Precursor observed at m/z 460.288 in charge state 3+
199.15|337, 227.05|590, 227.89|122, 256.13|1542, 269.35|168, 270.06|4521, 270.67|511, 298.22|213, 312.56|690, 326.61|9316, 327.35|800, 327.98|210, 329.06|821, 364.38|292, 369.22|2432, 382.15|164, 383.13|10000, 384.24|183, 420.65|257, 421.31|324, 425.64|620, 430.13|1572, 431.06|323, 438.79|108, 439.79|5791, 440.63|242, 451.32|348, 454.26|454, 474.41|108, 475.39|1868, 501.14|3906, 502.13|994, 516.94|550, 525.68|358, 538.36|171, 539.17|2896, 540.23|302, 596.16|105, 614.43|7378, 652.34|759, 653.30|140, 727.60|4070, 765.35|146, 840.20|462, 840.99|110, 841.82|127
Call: (+304.21)-PHIIIATPGR
Match probability: 99%
Lower-ranked matches: nothing close
Modified residues: an iTRAQ 8-plex tag on the N-terminus | Chemical formula: C56[13C]7H107N18[15N]O15 | Theoretical neutral mass: 1377.8399 Da | Share of listed intensity explained: 77% | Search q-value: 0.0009 | Protein: ATP-dependent rRNA helicase RRP3 (RRP3, P38712) | Protein's organism: Saccharomyces cerevisiae | Precursor neutral mass: 1377.842 Da | Order not shown by the fragments: P1-H2, P8-R10
Peak identities:
mz,ion
270.06,b2++
326.61,b3++ or y9+++
329.06,y3
364.38,y7++
383.13,b4++
420.65,y8++
430.13,y4
431.06,y4 M+1
439.79,b5++
475.39,b6++
501.14,y5
502.13,y5 M+1
525.68,b7++
539.17,b2
540.23,b2 M+1
614.43,y6
652.34,b3
653.30,b3 M+1
765.35,b4

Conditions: Source organism: Saccharomyces cerevisiae. The digesting enzyme was trypsin. Fragmentation by CID. Low-resolution MS/MS; allow 0.5 m/z on fragment masses.